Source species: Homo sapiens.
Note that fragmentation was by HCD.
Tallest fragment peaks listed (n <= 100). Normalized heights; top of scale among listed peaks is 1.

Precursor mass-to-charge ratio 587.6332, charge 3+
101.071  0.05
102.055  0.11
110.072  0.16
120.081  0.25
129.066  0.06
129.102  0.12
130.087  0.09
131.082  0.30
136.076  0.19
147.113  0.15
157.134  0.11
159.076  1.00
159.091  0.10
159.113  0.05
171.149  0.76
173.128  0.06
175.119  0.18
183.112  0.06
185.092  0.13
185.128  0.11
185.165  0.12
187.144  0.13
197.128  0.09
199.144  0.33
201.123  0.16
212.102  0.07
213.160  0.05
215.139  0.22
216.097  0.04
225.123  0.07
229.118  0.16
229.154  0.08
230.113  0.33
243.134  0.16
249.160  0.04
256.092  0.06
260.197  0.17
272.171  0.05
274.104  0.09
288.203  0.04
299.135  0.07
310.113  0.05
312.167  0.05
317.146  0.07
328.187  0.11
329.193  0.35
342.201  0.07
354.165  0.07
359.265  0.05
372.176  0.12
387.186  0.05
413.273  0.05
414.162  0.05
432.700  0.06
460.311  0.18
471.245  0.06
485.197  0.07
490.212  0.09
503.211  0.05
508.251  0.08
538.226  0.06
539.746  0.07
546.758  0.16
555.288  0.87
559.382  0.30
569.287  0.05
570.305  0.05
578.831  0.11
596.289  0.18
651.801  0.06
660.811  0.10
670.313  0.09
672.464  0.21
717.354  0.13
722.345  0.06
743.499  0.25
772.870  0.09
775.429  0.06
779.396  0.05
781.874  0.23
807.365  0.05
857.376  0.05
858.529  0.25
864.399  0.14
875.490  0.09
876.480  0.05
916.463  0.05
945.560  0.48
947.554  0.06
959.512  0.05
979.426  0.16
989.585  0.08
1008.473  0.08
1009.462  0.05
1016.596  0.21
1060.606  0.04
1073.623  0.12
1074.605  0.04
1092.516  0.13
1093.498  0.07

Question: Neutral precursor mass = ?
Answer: Applying (m/z − 1.00728) × 3 yields 1759.878 Da.

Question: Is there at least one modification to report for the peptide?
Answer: No modifications to list.

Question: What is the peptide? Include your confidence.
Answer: VVELEVLDGHDPEPGR
How sure: 0.99

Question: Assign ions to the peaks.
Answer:
imm E 102.06
imm H 110.07
a2 171.15
y1 175.12
b2 199.14
internal DGH 310.11
y3-NH3 312.17
b3 328.19
y3 329.19
internal VEL 342.20
internal ELE-H2O 354.17
internal ELE 372.18
y8++ 432.70
internal VELE 471.25
y9++ 490.21
y10++ 546.76
y5 555.29
b5 570.31
y11++ 596.29
y12-H2O++ 651.80
y12++ 660.81
y6 670.31
y13++ 717.35
y14-H2O++ 772.87
y14++ 781.87
y7 807.37
y8 864.40
y9 979.43
y10 1092.52
Likely interfering peptide: TGASDAIVTVLK, charge 2, m/z 587.84; its peaks: y1 147.11, b2 159.08, b3 230.11, y2 260.20, b4 317.15, y3 359.27, y4 460.31, b6 503.21, y5 559.38, y6 672.46, y7 743.50, y8 858.53, y9 945.56, y10 1016.60, y11 1073.62